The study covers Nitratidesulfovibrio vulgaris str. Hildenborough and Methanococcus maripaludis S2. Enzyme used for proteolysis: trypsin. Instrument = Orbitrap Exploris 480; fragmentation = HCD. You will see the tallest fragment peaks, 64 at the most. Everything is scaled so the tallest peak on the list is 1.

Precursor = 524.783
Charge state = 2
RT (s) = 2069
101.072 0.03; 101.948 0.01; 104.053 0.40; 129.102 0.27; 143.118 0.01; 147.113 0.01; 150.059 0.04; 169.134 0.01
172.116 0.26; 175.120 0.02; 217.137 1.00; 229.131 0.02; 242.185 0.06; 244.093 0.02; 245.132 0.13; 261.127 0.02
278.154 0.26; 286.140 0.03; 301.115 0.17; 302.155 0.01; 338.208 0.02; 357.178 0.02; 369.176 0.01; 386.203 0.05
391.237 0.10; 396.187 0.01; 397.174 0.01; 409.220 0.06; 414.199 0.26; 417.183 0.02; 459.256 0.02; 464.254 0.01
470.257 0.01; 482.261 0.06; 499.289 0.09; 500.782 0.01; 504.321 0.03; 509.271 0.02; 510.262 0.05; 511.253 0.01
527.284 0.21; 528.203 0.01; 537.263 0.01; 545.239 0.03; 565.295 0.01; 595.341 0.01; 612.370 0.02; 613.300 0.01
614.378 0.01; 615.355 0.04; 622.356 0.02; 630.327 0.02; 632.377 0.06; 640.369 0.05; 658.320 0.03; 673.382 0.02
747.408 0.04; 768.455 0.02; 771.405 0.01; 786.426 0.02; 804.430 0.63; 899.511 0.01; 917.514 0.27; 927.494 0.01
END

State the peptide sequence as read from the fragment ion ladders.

With a charge of 2+, the precursor at m/z 524.783 amounts to 1047.551 Da as a neutral molecule.

y ladder, read from the C-terminal end, beginning with water plus a proton (19.018):
y1 150.059: +131.041 = M
y2 278.154: +128.095 = K
y3 391.237: +113.083 = L/I
y4 504.321: +113.084 = L/I
y5 632.377: +128.056 = Q
y6 747.408: +115.031 = D
y7 804.430: +57.022 = G
y8 917.514: +113.084 = L/I
Remainder from the last y ion to MH+: 131.04 = M

From the N-terminus, the b series, with one proton (1.007) as its origin:
b2 245.132: +244.125 = a gap that fits F + P, or L/I + M (order open)
b3 302.155: +57.023 = G
b4 417.183: +115.028 = D
b5 545.239: +128.056 = Q
b6 658.320: +113.081 = L/I
b7 771.405: +113.085 = L/I
b8 899.511: +128.106 = K
The last b ion falls 131.04 short of MH+ minus water, which corresponds to M

With a calculated mass of 1047.546 Da, MLGDQLLKM is the matched peptide. The masses do not tell L from I, so that choice is not read from the ladders.

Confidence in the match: 99%
Peak labels: 150.059 [y1], 278.154 [y2], 391.237 [y3], 504.321 [y4], 632.377 [y5], 747.408 [y6], 804.430 [y7], 917.514 [y8], 459.256 [y8^2], 245.132 [b2], 302.155 [b3], 417.183 [b4], 545.239 [b5], 658.320 [b6], 771.405 [b7], 899.511 [b8], 261.127 [y2-NH3], 615.355 [y5-NH3], 786.426 [y7-H2O], 217.137 [a2], 630.327 [a6], 242.185 [int. LK], 244.093 [int. DQ], 286.140 [int. LGD], 301.115 [int. GDQ], 357.178 [int. DQL], 414.199 [int. LGDQ], 101.072 [Imm-Q], 104.053 [Imm-M]